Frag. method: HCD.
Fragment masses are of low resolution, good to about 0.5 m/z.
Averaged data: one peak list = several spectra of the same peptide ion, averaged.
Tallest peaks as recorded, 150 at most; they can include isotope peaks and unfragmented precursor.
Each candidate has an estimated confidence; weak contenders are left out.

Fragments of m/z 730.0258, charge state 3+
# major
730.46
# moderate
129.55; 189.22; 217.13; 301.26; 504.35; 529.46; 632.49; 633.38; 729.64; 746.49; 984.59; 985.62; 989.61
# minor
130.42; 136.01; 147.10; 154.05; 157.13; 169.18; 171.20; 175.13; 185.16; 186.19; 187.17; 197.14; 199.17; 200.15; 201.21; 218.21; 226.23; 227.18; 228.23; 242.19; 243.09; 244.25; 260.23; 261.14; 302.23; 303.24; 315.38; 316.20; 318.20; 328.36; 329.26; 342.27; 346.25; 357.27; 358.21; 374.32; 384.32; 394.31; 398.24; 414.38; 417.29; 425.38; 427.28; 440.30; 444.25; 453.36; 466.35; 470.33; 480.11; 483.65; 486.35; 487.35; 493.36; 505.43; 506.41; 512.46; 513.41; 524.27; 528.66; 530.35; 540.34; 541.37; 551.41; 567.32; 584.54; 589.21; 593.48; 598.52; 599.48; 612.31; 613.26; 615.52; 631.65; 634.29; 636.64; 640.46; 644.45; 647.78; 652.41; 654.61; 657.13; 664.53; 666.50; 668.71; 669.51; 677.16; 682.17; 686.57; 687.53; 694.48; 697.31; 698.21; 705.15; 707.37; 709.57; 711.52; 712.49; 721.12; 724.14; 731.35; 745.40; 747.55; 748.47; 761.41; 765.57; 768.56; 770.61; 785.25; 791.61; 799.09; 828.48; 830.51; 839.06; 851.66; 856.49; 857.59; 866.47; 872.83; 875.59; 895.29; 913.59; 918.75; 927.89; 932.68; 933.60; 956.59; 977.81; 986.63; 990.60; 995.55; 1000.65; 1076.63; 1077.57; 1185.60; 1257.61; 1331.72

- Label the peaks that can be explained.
  147.10  y1
218.21  y2
346.25  y3
417.29  y4
504.35  y5
633.38  y6
746.49  y7
875.59  y8
932.68  y9
989.61  y10
1076.63  y11
217.13  b2
316.20  b3
444.25  b4
856.49  b8
984.59  b10
329.26  y3-NH3
199.17  b2-H2O
427.28  b4-NH3
189.22  a2
828.48  a8
505.43  y5 isotope
634.29  y6 isotope
747.55  y7 isotope
933.60  y9 isotope
985.62  b10 isotope
990.60  y10 isotope
1077.57  y11 isotope

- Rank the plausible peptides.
    SEVQFGHAGAKSGGELESAQAK | confident, 99%

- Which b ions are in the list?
  b2, b3, b4, b8 and b10.

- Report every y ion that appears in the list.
  y1, y2, y3, y4, y5, y6, y7, y8, y9, y10 and y11.